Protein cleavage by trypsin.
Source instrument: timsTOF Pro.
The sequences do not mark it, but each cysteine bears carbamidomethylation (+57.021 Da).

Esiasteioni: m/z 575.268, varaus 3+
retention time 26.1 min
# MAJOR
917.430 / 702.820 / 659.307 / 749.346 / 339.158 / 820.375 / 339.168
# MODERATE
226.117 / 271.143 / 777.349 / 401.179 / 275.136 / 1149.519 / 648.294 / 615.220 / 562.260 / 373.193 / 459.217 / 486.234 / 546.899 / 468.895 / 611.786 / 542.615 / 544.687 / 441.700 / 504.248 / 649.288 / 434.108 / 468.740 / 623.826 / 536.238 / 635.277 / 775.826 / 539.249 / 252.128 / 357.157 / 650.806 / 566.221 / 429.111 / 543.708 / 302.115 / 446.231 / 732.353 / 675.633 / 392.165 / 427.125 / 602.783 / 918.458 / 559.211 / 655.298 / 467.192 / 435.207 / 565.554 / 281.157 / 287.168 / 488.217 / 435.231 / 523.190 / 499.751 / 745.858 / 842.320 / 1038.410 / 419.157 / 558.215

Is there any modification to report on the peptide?
No, there is none to report.

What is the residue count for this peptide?
It has 16 residues.

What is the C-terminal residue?
R = arginine.

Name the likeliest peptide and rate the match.
1) TAFSPATMPATDDDKR [0.99]

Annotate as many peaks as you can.
y8 917.430, y13(2+) 702.820, y12(2+) 659.307, y6 749.346, y7 820.375, y10 1149.519, y5 648.294, int. PATDDD 615.220, y8(2+) 459.217, b5-H2O 486.234, b5 504.248

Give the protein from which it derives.
Uncharacterized protein (CCNA_01842, A0A0H3CAF8), residues 2 to 17.